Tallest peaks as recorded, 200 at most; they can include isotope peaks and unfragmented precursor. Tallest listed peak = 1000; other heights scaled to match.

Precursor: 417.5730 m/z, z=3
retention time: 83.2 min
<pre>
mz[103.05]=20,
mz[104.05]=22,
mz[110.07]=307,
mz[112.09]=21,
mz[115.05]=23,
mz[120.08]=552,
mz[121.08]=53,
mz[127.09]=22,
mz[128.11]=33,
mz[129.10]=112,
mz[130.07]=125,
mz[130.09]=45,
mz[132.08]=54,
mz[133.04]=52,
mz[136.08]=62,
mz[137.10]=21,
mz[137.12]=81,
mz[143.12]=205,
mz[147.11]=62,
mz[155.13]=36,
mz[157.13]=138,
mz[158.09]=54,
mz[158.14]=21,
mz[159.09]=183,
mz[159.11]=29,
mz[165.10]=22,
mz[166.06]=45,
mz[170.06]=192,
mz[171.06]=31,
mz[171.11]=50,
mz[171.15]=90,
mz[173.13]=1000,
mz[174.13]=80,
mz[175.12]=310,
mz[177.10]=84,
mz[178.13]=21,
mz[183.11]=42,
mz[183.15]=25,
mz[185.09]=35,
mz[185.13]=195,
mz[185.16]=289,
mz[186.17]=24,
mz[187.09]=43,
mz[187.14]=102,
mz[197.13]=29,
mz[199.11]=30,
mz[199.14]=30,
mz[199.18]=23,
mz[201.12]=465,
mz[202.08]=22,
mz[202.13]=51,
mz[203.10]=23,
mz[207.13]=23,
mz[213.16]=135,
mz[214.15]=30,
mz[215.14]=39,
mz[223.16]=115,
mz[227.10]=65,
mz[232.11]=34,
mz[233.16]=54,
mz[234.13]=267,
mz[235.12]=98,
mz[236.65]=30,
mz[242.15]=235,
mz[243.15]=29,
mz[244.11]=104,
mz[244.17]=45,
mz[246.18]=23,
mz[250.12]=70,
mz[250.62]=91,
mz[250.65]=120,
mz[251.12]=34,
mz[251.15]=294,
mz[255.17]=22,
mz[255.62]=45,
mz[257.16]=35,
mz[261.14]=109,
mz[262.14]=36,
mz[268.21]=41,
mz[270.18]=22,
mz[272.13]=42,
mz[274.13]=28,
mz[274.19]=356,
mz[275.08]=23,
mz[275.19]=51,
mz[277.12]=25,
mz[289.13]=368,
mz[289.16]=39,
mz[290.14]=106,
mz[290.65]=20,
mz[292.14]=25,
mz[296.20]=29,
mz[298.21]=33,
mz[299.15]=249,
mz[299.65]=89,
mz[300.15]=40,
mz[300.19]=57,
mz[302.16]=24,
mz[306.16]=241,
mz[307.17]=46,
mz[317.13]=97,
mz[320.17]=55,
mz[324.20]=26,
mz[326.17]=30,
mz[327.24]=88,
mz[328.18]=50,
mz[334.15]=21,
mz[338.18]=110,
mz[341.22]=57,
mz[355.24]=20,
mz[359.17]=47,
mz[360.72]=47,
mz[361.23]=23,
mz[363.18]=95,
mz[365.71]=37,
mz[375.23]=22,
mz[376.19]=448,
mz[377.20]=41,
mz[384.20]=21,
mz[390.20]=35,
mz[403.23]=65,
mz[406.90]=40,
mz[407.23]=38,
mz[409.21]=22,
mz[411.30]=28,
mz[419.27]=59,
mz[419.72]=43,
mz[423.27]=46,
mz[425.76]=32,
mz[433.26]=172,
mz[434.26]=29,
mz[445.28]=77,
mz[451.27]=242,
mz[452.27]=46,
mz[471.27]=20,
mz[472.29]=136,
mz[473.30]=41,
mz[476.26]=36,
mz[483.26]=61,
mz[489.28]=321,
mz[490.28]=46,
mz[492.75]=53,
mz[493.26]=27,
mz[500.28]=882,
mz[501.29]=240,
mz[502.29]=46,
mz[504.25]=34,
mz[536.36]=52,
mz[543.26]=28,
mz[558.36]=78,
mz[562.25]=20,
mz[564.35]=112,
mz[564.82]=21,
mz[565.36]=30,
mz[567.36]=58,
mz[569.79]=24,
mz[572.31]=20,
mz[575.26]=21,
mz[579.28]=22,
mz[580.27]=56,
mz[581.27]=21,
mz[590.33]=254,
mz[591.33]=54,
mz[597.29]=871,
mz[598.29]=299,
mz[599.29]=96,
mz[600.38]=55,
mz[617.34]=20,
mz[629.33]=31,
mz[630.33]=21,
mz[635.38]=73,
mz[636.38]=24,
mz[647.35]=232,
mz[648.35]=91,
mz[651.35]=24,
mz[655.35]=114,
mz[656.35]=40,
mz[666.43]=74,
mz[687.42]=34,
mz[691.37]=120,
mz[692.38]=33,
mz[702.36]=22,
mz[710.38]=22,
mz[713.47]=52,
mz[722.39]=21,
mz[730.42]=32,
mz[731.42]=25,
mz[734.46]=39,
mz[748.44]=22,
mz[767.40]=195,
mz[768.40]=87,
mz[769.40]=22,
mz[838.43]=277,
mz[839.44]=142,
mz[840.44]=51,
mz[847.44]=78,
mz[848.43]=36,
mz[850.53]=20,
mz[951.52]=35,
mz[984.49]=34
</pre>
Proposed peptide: SLVLAGIPHGMR (confident, 99%)
Mods: none; Calculated mass: 1249.6965 Da; Precursor error: +0.5 ppm; Protein: Small G protein signaling modulator 3 (SGSM3, Q96HU1)
Peak annotations:
  104.05 immonium M
  110.07 immonium H
  112.09 immonium R-NH3
  158.09 y1-NH3+
  173.13 a2+
  174.13 a2+ iso1
  175.12 y1+
  183.11 b2-H2O+
  201.12 b2+
  202.13 b2+ iso1
  242.15 int LAG
  243.15 int LAG iso1
  250.62 y4++
  251.12 y4++ iso1
  289.13 y2-NH3+
  290.14 y2-NH3+ iso1
  292.14 int PHG
  299.15 y5++
  299.65 y5++ iso1
  300.15 y5++ iso2
  300.19 b3+
  306.16 y2+
  341.22 int VLAG
  355.24 int LAGI
  363.18 y3+
  384.20 y7++
  419.72 y8++
  476.26 y9++
  580.27 y5-NH3+
  597.29 y5+
  598.29 y5+ iso1
  599.29 y5+ iso2
  710.38 y6+
  767.40 y7+
  768.40 y7+ iso1
  838.43 y8+
  839.44 y8+ iso1
  840.44 y8+ iso2
  951.52 y9+

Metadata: Sample species: Homo sapiens. Conditions of this sample: material: prostate tissue, FFPE radical prostatectomy; extract: whole cell protein extract, FASP digest; method: super-SILAC spike-in, SAX fractionation, Q Exactive. The peptides result from digestion with trypsin. Tandem mass spectra were obtained by HCD.